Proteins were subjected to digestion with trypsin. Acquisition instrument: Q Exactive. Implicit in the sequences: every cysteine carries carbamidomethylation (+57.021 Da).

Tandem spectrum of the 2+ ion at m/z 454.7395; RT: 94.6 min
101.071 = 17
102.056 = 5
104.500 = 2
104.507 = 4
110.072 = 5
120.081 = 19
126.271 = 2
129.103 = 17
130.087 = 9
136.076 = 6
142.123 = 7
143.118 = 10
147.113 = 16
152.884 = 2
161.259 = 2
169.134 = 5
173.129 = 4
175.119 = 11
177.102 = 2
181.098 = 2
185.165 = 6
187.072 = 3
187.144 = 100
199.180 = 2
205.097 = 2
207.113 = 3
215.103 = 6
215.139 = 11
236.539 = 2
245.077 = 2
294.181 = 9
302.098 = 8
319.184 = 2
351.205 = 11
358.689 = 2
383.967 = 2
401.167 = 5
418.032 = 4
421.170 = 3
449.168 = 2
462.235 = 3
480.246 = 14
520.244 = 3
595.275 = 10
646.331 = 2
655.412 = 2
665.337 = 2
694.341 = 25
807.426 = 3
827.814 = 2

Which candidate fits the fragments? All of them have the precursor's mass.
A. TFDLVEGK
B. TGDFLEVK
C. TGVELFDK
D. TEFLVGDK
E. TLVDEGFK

E (TLVDEGFK). Matched ions (b and y): 2 for A, 3 for B, 2 for C, 2 for D and 8 for E.

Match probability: 0.99
Peak labels: 102.06 [imm. E] | 120.08 [imm. F] | 129.10 [y1-18] | 130.09 [y1-17] | 147.11 [y1] | 177.10 [internal-GF-28] | 187.07 [internal-EG] | 187.14 [a2] | 205.10 [internal-GF] | 215.10 [internal-VD] | 215.14 [b2] | 245.08 [internal-DE] | 294.18 [y2] | 302.10 [internal-DEG] | 351.21 [y3] | 401.17 [internal-VDEG] | 449.17 [internal-DEGF] | 462.24 [y4-18] | 480.25 [y4] | 595.28 [y5] | 694.34 [y6] | 807.43 [y7]